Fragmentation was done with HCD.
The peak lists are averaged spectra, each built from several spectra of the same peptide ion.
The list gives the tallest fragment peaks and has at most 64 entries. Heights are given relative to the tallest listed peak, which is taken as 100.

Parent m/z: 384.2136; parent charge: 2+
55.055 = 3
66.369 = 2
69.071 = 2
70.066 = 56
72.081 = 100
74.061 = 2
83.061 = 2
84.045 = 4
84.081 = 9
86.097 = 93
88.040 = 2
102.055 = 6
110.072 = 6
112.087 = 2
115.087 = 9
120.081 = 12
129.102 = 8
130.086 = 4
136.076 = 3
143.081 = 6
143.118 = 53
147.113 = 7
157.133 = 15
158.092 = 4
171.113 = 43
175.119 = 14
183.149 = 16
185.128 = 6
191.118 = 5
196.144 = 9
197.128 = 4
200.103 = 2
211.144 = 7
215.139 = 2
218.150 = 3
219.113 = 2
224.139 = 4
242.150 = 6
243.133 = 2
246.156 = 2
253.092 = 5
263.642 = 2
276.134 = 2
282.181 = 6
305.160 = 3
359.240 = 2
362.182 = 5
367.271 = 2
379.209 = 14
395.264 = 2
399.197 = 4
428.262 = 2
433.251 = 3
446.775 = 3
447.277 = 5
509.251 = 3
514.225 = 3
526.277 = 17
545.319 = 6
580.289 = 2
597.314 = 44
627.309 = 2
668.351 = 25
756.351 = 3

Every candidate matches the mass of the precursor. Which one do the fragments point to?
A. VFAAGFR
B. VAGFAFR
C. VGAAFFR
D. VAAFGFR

Pick D, VAAFGFR.

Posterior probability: 0.99
Identified fragments:
y(1): 175.119
y(3): 379.209
y(4): 526.277
y(4) 2+: 263.642
y(5): 597.314
y(6): 668.351
b(2): 171.113
b(3): 242.150
y(1)-NH3: 158.092
y(2)-NH3: 305.160
y(3)-NH3: 362.182
y(4)-NH3: 509.251
y(5)-NH3: 580.289
b(3)-H2O: 224.139
a(2): 143.118
internal-AA-CO: 115.087
internal-AA: 143.081
internal-AF-CO: 191.118
internal-AF: 219.113
internal-AFG: 276.134
immonium V: 72.081
immonium R-NH3: 112.087
immonium F: 120.081